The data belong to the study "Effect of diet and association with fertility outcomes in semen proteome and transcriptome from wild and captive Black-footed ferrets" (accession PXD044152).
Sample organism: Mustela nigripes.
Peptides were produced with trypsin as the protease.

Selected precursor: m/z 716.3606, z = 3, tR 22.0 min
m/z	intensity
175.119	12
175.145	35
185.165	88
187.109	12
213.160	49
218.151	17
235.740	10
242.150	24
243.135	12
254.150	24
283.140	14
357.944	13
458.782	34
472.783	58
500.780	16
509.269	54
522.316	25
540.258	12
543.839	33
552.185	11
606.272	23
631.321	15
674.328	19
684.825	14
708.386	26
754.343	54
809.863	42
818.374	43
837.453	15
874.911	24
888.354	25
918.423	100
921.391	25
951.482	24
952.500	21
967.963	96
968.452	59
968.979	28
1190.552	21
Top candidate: VIVSLQC[Carbamidomethyl]SQDVGVRPSSC[Carbamidomethyl]R (prob. 0.99)
Mods: carbamidomethylation on C7 and carbamidomethylation on C18
Error: -1.1 ppm
Matched intensity: 52%
Backbone bonds with an ion: 9 of 18
Precursor neutral mass: 2146.060 Da
Annotated peaks: [(175.119, "y1"), (606.272, "y5"), (509.269, "y9^2"), (674.328, "y12^2"), (754.343, "y13^2"), (818.374, "y14^2"), (874.911, "y15^2"), (918.423, "y16^2"), (967.963, "y17^2"), (213.160, "b2"), (809.863, "y14-17^2"), (185.165, "a2"), (187.109, "internal-VS"), (242.150, "internal-LQ")]